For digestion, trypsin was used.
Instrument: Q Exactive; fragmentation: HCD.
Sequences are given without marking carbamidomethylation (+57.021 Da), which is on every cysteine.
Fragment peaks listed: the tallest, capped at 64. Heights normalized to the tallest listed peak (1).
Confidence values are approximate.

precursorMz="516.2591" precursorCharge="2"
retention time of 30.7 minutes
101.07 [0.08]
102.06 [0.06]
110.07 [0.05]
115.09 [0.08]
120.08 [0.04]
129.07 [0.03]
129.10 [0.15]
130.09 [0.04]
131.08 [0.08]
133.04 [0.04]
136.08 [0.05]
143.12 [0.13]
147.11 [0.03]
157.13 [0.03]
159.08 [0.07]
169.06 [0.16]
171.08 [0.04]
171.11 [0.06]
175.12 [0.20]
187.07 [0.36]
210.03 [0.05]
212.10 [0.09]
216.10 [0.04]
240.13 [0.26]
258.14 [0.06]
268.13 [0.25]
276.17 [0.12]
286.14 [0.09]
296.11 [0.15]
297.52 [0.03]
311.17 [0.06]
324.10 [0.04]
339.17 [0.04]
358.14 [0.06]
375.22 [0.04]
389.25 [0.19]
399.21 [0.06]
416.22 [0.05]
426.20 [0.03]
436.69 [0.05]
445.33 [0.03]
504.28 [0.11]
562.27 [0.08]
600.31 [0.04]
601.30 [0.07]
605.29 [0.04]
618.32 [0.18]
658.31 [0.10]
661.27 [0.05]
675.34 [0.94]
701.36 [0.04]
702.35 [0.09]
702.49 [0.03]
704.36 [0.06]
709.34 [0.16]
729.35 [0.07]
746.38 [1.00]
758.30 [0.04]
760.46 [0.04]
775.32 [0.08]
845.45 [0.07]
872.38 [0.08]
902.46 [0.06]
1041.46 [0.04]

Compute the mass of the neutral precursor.
1030.504 Da [(m/z − 1.00728) × 2].

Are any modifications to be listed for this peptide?
No.

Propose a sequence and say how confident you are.
EGVAGNDITR
Reliability: confident
Other candidates: none found

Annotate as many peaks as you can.
101.07 internal-AG-CO
102.06 a1
129.07 internal-AG
143.12 internal-VA-CO
159.08 a2
169.06 b2-H2O
171.11 internal-VA
175.12 y1
187.07 b2
258.14 a3
268.13 b3-H2O
276.17 y2
286.14 b3
339.17 b4-H2O
358.14 internal-AGND
389.25 y3
504.28 y4
600.31 y5-H2O
618.32 y5
658.31 y6-NH3
675.34 y6
729.35 y7-NH3
746.38 y7
845.45 y8

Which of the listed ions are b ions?
b2 and b3.

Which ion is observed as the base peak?
The peak at m/z 746.38 is assigned to y7, which represents the last 7 residues (AGNDITR), charge 1+.

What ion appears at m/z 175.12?
The ion observed at m/z 175.12 is y1. It represents the last residue (R), charge 1+.

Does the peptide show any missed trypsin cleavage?
There are none.